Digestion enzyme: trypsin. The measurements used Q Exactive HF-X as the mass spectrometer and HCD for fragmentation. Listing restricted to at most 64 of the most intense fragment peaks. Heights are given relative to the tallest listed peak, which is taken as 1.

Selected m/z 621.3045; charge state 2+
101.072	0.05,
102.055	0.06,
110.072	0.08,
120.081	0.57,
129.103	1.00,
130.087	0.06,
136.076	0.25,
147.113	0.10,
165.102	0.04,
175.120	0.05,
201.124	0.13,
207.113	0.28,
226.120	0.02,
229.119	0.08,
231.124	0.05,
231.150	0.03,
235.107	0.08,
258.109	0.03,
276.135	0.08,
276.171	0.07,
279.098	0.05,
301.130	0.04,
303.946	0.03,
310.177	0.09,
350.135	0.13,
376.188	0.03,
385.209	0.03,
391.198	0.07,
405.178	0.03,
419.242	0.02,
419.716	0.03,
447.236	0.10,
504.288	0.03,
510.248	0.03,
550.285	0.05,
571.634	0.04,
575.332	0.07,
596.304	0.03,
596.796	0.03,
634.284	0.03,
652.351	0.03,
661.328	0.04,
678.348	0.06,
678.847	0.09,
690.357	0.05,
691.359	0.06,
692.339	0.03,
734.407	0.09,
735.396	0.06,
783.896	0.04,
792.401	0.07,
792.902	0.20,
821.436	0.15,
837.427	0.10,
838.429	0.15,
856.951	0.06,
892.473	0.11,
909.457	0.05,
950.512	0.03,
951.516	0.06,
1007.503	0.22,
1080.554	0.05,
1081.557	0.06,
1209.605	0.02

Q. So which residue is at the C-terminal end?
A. Arginine (R).

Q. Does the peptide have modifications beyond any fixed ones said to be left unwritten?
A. No.

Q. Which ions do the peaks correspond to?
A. 207.113 a2 | 136.076 Y immonium | 1007.503 y9 | 821.436 y7 | 350.135 b3 | 892.473 y8 | 734.407 y6 | 235.107 b2 | 550.285 y4 | 175.120 y1 | 419.242 y3

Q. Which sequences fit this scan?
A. AYDASLAMLMR
Estimated probability: 99%
Probably mixed in: FKDIFQEIFDKHYK [z=3] - 147.113 y1 | 276.171 b2 | 310.177 y2 | 391.198 b3 | 447.236 y3 | 575.332 y4 | 690.357 y5 | 837.427 y6 | 950.512 y7